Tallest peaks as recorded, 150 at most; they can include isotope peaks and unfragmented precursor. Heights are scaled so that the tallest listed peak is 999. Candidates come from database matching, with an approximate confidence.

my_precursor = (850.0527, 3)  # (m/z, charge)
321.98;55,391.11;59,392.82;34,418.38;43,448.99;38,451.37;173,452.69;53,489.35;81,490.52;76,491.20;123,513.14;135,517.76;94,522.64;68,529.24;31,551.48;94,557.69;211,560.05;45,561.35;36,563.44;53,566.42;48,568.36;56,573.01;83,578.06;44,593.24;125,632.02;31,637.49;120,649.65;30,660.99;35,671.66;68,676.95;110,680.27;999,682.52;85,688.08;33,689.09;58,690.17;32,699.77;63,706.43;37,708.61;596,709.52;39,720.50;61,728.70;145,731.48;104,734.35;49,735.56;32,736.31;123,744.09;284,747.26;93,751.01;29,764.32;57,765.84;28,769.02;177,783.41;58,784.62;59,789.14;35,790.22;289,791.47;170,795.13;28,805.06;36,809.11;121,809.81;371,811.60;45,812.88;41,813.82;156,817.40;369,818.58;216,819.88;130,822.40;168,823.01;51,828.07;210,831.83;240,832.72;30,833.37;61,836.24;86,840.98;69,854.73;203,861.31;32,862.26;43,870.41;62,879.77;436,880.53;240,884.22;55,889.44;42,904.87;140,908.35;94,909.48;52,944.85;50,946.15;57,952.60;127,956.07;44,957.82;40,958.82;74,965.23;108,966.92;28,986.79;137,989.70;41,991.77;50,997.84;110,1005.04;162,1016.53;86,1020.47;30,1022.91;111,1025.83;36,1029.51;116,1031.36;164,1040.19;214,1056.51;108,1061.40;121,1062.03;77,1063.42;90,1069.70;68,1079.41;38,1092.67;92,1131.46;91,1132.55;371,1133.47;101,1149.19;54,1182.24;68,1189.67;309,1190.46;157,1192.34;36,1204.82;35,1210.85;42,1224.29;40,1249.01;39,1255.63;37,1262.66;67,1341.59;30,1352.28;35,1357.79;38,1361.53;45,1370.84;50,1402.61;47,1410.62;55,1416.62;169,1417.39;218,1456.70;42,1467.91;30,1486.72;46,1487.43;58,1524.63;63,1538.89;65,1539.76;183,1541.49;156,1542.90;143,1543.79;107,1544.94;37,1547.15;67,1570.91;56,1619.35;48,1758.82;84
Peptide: [TMTpro]-GEP[Oxidation]GEP[Oxidation]GTAGPP[Oxidation]GPSVGDEDSMR
Probability correct: 0.70
Labelled peaks:
491.20 b(2) or y(4)-NH3
632.02 y(12)++
637.49 y(5)
680.27 y(13)++
708.61 y(14)++
790.22 b(5)
809.11 y(7)
879.77 y(18)++
908.35 y(8)
909.48 y(8) M+1
1029.51 y(21)++
1061.40 b(8)
1092.67 y(10)
1132.55 b(9)
1133.47 b(9) M+1
1189.67 b(10)
1262.66 y(12)
1416.62 y(14)
1456.70 b(13)
1758.82 y(18)

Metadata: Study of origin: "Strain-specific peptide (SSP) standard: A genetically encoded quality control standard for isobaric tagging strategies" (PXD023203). Sampled organism(s): Mus musculus. Experimental condition: material: liver; mixed channels: liver from 8 mouse strains (129S1/SvImJ, A/J, C57BL/6J, CAST/EiJ, NOD/ShiLtJ, NZO/HlLtJ, PWK/PhJ, WSB/EiJ). Enzymatic digestion was performed using trypsin. Which instrument and fragmentation? Orbitrap Eclipse and CID. Expect fragment mass errors of up to 0.5 m/z.